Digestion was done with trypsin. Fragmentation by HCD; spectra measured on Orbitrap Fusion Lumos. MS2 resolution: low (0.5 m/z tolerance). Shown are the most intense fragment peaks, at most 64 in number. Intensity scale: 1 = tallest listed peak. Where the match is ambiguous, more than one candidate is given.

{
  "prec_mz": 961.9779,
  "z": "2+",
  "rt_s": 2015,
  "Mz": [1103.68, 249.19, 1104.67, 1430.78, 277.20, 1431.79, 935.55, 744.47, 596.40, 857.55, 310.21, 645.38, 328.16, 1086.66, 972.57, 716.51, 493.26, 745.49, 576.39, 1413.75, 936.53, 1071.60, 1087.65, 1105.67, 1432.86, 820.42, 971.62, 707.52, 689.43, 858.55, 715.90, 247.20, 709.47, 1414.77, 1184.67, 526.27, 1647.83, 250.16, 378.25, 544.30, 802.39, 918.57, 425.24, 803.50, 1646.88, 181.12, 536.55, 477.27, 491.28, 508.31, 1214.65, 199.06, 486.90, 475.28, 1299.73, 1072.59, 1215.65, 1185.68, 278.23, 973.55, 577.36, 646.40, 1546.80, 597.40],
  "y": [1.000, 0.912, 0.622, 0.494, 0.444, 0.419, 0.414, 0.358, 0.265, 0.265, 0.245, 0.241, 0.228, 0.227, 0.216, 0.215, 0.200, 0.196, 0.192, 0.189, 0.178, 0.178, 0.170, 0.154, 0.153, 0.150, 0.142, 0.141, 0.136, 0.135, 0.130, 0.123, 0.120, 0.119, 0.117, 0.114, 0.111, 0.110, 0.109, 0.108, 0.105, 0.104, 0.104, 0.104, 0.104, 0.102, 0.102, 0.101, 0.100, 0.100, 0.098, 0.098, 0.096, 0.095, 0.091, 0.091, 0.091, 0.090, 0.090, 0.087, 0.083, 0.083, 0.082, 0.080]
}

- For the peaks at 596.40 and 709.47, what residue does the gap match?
  The step is 113.07; leucine or isoleucine (L/I) has residue mass 113.08 and matches it.

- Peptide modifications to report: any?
  No, none to report.

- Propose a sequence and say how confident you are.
  YITDPTEPAPEIHVINN
Estimated confidence: very high

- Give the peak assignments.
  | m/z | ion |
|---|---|
| 247.20 | y2+ |
| 596.40 | y5+ |
| 709.47 | y6+ |
| 935.55 | y8+ |
| 1103.68 | y10+ |
| 1430.78 | y13+ |
| 715.90 | y13++ |
| 1646.88 | y15+ |
| 277.20 | b2+ |
| 378.25 | b3+ |
| 493.26 | b4+ |
| 820.42 | b7+ |
| 1214.65 | b11+ |
| 1413.75 | y13-NH3+ |
| 475.28 | b4-H2O+ |
| 802.39 | b7-H2O+ |
| 249.19 | a2+ |
| 1299.73 | a12+ |
| 597.40 | y5+ isotope |
| 936.53 | y8+ isotope |
| 1104.67 | y10+ isotope |
| 1414.77 | y13-NH3+ isotope |
| 1431.79 | y13+ isotope |
| 1647.83 | y15+ isotope |

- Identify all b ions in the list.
  b2, b3, b4, b7 and b11.